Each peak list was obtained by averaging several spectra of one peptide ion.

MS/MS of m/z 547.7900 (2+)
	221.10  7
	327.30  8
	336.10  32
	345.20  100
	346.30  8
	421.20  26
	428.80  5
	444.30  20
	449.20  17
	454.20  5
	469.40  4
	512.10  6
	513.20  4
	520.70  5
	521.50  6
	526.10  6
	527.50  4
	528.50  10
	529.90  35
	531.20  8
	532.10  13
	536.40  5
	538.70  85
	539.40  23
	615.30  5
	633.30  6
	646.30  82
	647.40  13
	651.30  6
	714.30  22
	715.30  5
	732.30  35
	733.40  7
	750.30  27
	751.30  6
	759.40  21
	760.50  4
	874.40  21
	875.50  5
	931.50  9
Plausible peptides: {"YGDLTTVPTK": 0.99}
Chemical formula: C49H79N11O17 | Matched intensity: 75% | Bonds covered: 6 of 9 | Taxon: Schizosaccharomyces pombe
Peak annotations:
221.10	b2
327.30	y3-H2O
336.10	b3
345.20	y3
421.20	a4
444.30	y4
449.20	b4
538.70	p-H2O(2+)
633.30	b6-H2O
646.30	y6
647.40	y6+i
651.30	b6
732.30	b7-H2O
733.40	b7-H2O+i
750.30	b7
751.30	b7+i
759.40	y7
760.50	y7+i
874.40	y8
875.50	y8+i
931.50	y9

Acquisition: Organism(s): Schizosaccharomyces pombe. Fragmentation = CID. Fragments were measured at unit resolution, so match them within 0.5 m/z.